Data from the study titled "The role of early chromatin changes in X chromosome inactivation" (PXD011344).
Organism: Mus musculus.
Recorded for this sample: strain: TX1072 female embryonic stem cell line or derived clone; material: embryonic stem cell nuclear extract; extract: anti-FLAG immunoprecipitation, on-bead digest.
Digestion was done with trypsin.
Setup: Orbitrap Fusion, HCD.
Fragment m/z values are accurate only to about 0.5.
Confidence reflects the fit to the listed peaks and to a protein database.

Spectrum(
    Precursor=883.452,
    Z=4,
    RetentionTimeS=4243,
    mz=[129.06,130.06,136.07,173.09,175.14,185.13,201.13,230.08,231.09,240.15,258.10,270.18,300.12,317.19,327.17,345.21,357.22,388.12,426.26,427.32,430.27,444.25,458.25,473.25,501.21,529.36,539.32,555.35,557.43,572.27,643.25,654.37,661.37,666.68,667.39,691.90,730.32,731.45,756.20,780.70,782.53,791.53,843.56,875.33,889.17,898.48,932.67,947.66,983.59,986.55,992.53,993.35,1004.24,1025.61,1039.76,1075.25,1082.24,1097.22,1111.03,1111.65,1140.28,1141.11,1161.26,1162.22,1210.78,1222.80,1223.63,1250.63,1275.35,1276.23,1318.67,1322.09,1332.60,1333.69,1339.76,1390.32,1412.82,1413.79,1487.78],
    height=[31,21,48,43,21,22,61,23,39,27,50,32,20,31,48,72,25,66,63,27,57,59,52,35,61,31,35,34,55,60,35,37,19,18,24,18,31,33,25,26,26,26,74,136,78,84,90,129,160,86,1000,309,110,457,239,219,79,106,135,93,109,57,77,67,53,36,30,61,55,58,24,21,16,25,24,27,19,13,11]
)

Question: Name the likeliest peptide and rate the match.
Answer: LSSGIVPVTKEVQDITSSEVETAEQRPTESWK
Match confidence: 0.99

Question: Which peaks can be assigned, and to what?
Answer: 1332.60 = y11; 932.67 = y16 2+; 1039.76 = y18 2+; 1097.22 = y19 2+; 1161.26 = y20 2+; 1275.35 = y22 2+; 992.53 = y26 3+; 1025.61 = y27 3+; 1111.03 = y30 3+; 1140.28 = y31 3+; 201.13 = b2; 345.21 = b4; 458.25 = b5; 557.43 = b6; 654.37 = b7; 1111.65 = b11; 1250.63 = b24 2+; 730.32 = y6-NH3; 270.18 = b3-H2O; 327.17 = b4-H2O; 539.32 = b6-H2O

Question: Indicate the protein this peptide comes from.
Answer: Phostensin (Ppp1r18, Q8BQ30), residues 283 to 314.

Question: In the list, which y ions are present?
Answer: y11, y16, y18, y19, y20, y22, y26, y27, y30 and y31.

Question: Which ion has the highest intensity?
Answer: Identity of m/z 992.53: y26 3+ - the last 26 residues (PVTKEVQDITSSEVETAEQRPTESWK), charge 3+.